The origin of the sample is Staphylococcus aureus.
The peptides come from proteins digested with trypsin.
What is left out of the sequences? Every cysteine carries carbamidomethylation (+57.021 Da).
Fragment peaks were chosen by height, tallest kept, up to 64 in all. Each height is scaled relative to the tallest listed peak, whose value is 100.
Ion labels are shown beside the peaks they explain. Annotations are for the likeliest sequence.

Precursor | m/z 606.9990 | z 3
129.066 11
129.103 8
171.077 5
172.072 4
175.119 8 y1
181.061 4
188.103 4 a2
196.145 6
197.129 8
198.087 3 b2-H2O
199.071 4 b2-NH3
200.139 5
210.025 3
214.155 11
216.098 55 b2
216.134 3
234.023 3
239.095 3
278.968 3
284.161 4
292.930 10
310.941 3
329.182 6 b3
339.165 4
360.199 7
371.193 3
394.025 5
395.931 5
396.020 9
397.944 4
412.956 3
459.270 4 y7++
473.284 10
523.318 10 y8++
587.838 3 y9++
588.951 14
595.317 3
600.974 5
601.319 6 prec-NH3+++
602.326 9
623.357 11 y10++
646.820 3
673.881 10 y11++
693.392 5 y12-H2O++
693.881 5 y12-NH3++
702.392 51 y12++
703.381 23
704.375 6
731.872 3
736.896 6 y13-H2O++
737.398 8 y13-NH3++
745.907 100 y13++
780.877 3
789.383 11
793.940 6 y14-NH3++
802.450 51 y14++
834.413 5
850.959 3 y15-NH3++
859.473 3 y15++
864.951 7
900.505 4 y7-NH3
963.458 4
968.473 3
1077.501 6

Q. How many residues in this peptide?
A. A total of 16 residues.

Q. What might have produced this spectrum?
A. TNLSGTAEKPRLNVYR (secure)

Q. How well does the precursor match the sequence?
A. From the calculated m/z, 606.9989, an error of +0.2 ppm follows.

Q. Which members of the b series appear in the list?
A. b2 and b3.